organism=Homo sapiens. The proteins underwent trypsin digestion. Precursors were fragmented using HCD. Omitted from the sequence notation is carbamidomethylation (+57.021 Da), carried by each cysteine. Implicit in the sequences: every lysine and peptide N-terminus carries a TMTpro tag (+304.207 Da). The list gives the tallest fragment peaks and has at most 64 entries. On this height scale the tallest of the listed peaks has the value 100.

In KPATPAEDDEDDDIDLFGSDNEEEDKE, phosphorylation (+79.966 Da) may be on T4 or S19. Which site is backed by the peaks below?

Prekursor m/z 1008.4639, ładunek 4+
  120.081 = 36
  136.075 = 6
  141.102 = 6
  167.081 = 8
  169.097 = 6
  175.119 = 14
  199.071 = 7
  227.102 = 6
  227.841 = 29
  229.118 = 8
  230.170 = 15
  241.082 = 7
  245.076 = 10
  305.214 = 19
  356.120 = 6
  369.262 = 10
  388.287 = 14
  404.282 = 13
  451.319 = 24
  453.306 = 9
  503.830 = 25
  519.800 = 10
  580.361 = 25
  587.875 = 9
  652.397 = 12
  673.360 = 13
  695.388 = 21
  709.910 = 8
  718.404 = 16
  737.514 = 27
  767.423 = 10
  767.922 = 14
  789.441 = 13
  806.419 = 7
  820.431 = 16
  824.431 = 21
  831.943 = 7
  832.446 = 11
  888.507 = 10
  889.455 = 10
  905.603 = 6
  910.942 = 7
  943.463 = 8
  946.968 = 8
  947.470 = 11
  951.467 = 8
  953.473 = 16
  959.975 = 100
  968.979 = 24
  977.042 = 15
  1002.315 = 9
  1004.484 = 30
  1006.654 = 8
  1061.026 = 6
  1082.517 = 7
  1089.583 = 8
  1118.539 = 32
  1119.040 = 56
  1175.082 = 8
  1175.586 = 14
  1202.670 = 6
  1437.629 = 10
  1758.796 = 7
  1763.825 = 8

The observation of b4++ at 503.830, b13++ at 1004.484 and b15++ at 1118.539 is consistent with S19 and inconsistent with T4. Result: site S19, KPATPAEDDEDDDIDLFGS[+79.9663]DNEEEDKE.

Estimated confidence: 99%
Identified fragments: 1119.04 (b15++ isotope); 120.08 (imm(F)); 1118.54 (b15++); 1004.48 (b13++); 737.51 (b1); 580.36 (y2); 503.83 (b4++); 695.39 (y3); 824.43 (y4); 305.21 (cleaved tag); 953.47 (y5); 1175.59 (b16++ isotope); 767.92 (b9++ isotope); 652.40 (b7++); 832.45 (b10++ isotope); 947.47 (b12++ isotope); 889.46 (b11++); 1437.63 (y10-H3PO4); 369.26 (b1++); 767.42 (b9++); 587.88 (b6++); 453.31 (b3++); 1006.65 (b4); 946.97 (b12++); 709.91 (b8++); 1175.08 (b16++); 831.94 (b10++); 806.42 (y4-H2O); 1082.52 (y6); 905.60 (b3); 1061.03 (b14++)